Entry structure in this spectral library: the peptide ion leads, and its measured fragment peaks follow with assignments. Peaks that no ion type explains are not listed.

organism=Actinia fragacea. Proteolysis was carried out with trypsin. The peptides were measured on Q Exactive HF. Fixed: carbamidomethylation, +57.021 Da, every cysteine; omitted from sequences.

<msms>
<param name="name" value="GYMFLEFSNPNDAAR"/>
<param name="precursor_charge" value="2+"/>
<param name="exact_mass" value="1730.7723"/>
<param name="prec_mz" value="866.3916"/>
<ms2>
<peak mz="1380.647" i="223" assignment="y12"/>
<peak mz="1233.581" i="576" assignment="y11"/>
<peak mz="1120.498" i="999" assignment="y10"/>
<peak mz="1102.490" i="132" assignment="y10-H2O"/>
<peak mz="991.455" i="872" assignment="y9"/>
<peak mz="973.445" i="40" assignment="y9-H2O"/>
<peak mz="844.387" i="738" assignment="y8"/>
<peak mz="757.354" i="322" assignment="y7"/>
<peak mz="740.330" i="79" assignment="y7-NH3"/>
<peak mz="643.313" i="698" assignment="y6"/>
<peak mz="626.288" i="53" assignment="y6-NH3"/>
<peak mz="612.285" i="49" assignment="b5"/>
<peak mz="584.290" i="53" assignment="a5"/>
<peak mz="546.261" i="41" assignment="y5"/>
<peak mz="499.199" i="117" assignment="b4"/>
<peak mz="471.206" i="86" assignment="a4"/>
<peak mz="432.219" i="36" assignment="y4"/>
<peak mz="392.198" i="59" assignment="internal-MFL"/>
<peak mz="390.201" i="131" assignment="internal-FLE"/>
<peak mz="352.131" i="556" assignment="b3"/>
<peak mz="317.192" i="290" assignment="y3"/>
<peak mz="279.115" i="130" assignment="internal-MF"/>
<peak mz="277.117" i="37" assignment="internal-EF"/>
<peak mz="261.159" i="244" assignment="internal-FL"/>
<peak mz="258.108" i="67" assignment="internal-DAA"/>
<peak mz="251.121" i="163" assignment="internal-MF-CO"/>
<peak mz="249.122" i="41" assignment="internal-EF-CO"/>
<peak mz="246.155" i="49" assignment="y2"/>
<peak mz="243.134" i="83" assignment="internal-LE"/>
<peak mz="235.107" i="34" assignment="internal-FS"/>
<peak mz="233.164" i="282" assignment="internal-FL-CO"/>
<peak mz="221.091" i="388" assignment="b2"/>
<peak mz="215.139" i="69" assignment="internal-LE-CO"/>
<peak mz="212.102" i="36" assignment="internal-NP"/>
<peak mz="193.097" i="192" assignment="a2"/>
<peak mz="175.118" i="229" assignment="y1"/>
<peak mz="136.075" i="283" assignment="imm(Y)"/>
<peak mz="120.081" i="387" assignment="imm(F)"/>
<peak mz="104.053" i="374" assignment="imm(M)"/>
<peak mz="102.055" i="59" assignment="imm(E)"/>
</ms2>
</msms>
Reliability: 0.99

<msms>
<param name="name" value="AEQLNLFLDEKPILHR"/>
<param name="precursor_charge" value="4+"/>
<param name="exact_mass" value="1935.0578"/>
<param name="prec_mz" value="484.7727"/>
<ms2>
<peak mz="1007.559" i="100" assignment="y8"/>
<peak mz="892.529" i="54" assignment="y7"/>
<peak mz="763.489" i="65" assignment="y6"/>
<peak mz="747.920" i="36" assignment="y12++"/>
<peak mz="690.900" i="44" assignment="y11++"/>
<peak mz="669.355" i="69" assignment="b6"/>
<peak mz="642.336" i="70" assignment="b11-H2O++"/>
<peak mz="635.397" i="879" assignment="y5"/>
<peak mz="634.360" i="129" assignment="y10++"/>
<peak mz="618.369" i="37" assignment="y5-NH3"/>
<peak mz="560.824" i="285" assignment="y9++"/>
<peak mz="556.270" i="73" assignment="b5"/>
<peak mz="538.343" i="37" assignment="y4"/>
<peak mz="504.282" i="192" assignment="y8++"/>
<peak mz="446.769" i="103" assignment="y7++"/>
<peak mz="442.227" i="55" assignment="b4"/>
<peak mz="437.765" i="53" assignment="y7-H2O++"/>
<peak mz="425.260" i="94" assignment="y3"/>
<peak mz="382.250" i="81" assignment="y6++"/>
<peak mz="376.185" i="35" assignment="internal-FLD"/>
<peak mz="356.191" i="38" assignment="internal-QLN"/>
<peak mz="329.144" i="171" assignment="b3"/>
<peak mz="318.202" i="76" assignment="y5++"/>
<peak mz="312.176" i="78" assignment="y2"/>
<peak mz="261.159" i="48" assignment="y4-NH3++"/>
<peak mz="258.144" i="43" assignment="internal-EK"/>
<peak mz="245.075" i="46" assignment="internal-DE"/>
<peak mz="240.133" i="200" assignment="internal-EK-H2O"/>
<peak mz="229.118" i="66" assignment="internal-LD"/>
<peak mz="228.134" i="106" assignment="internal-LN"/>
<peak mz="227.174" i="63" assignment="internal-IL"/>
<peak mz="217.081" i="36" assignment="internal-DE-CO"/>
<peak mz="211.143" i="36" assignment="internal-PI"/>
<peak mz="201.123" i="38" assignment="internal-LD-CO"/>
<peak mz="201.086" i="360" assignment="b2"/>
<peak mz="200.139" i="76" assignment="internal-LN-CO"/>
<peak mz="199.179" i="69" assignment="internal-IL-CO"/>
<peak mz="183.149" i="31" assignment="internal-PI-CO"/>
<peak mz="175.118" i="242" assignment="y1"/>
<peak mz="173.091" i="519" assignment="a2"/>
<peak mz="120.081" i="999" assignment="imm(F)"/>
<peak mz="110.071" i="56" assignment="imm(H)"/>
<peak mz="102.055" i="219" assignment="imm(E)"/>
<peak mz="101.071" i="145" assignment="imm(Q)"/>
</ms2>
</msms>
Reliability: 0.99

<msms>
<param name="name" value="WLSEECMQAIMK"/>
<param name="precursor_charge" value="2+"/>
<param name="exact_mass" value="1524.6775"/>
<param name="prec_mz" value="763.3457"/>
<ms2>
<peak mz="1339.602" i="128" assignment="y11"/>
<peak mz="1226.516" i="783" assignment="y10"/>
<peak mz="1208.517" i="34" assignment="y10-H2O"/>
<peak mz="1139.489" i="135" assignment="y9"/>
<peak mz="1121.468" i="32" assignment="y9-H2O"/>
<peak mz="1010.443" i="178" assignment="y8"/>
<peak mz="881.400" i="153" assignment="y7"/>
<peak mz="721.371" i="64" assignment="y6"/>
<peak mz="590.330" i="77" assignment="y5"/>
<peak mz="573.303" i="34" assignment="y5-NH3"/>
<peak mz="506.155" i="31" assignment="internal-SEEC"/>
<peak mz="491.173" i="44" assignment="internal-CMQA"/>
<peak mz="462.273" i="166" assignment="y4"/>
<peak mz="444.227" i="33" assignment="internal-MQAI"/>
<peak mz="420.135" i="41" assignment="internal-CMQ"/>
<peak mz="391.235" i="70" assignment="y3"/>
<peak mz="387.201" i="53" assignment="b3"/>
<peak mz="346.124" i="35" assignment="internal-SEE"/>
<peak mz="331.144" i="49" assignment="internal-MQA"/>
<peak mz="300.170" i="233" assignment="b2"/>
<peak mz="278.152" i="192" assignment="y2"/>
<peak mz="272.175" i="999" assignment="a2"/>
<peak mz="217.081" i="71" assignment="internal-SE"/>
<peak mz="201.123" i="61" assignment="internal-LS"/>
<peak mz="199.071" i="43" assignment="internal-SE-H2O"/>
<peak mz="189.086" i="47" assignment="internal-SE-CO"/>
<peak mz="185.128" i="30" assignment="internal-AI"/>
<peak mz="173.128" i="51" assignment="internal-LS-CO"/>
<peak mz="159.091" i="582" assignment="imm(W)"/>
<peak mz="157.133" i="30" assignment="internal-AI-CO"/>
<peak mz="147.112" i="151" assignment="y1"/>
<peak mz="133.043" i="42" assignment="imm(C(cam))"/>
<peak mz="130.086" i="58" assignment="y1-NH3"/>
<peak mz="129.102" i="147" assignment="y1-H2O"/>
<peak mz="104.053" i="32" assignment="imm(M)"/>
<peak mz="102.055" i="37" assignment="imm(E)"/>
<peak mz="101.071" i="69" assignment="imm(Q)"/>
</ms2>
</msms>
Reliability: 0.99

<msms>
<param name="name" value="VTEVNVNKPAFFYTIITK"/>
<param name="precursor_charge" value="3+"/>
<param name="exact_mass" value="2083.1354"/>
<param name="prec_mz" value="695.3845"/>
<ms2>
<peak mz="1200.663" i="332" assignment="y10"/>
<peak mz="942.508" i="465" assignment="y16++"/>
<peak mz="934.002" i="84" assignment="y16-NH3++"/>
<peak mz="885.503" i="68" assignment="y7"/>
<peak mz="828.459" i="84" assignment="y14++"/>
<peak mz="738.440" i="65" assignment="y6"/>
<peak mz="361.243" i="55" assignment="y3"/>
<peak mz="343.159" i="64" assignment="internal-EVN"/>
<peak mz="330.164" i="104" assignment="b3"/>
<peak mz="325.150" i="90" assignment="internal-EVN-H2O"/>
<peak mz="312.154" i="196" assignment="b3-H2O"/>
<peak mz="248.160" i="131" assignment="y2"/>
<peak mz="201.123" i="574" assignment="b2"/>
<peak mz="183.112" i="208" assignment="b2-H2O"/>
<peak mz="173.128" i="999" assignment="a2"/>
<peak mz="147.112" i="265" assignment="y1"/>
<peak mz="136.075" i="212" assignment="imm(Y)"/>
<peak mz="130.086" i="86" assignment="y1-NH3"/>
<peak mz="129.102" i="406" assignment="y1-H2O"/>
<peak mz="120.081" i="402" assignment="imm(F)"/>
<peak mz="102.055" i="94" assignment="imm(E)"/>
</ms2>
</msms>
Reliability: 0.99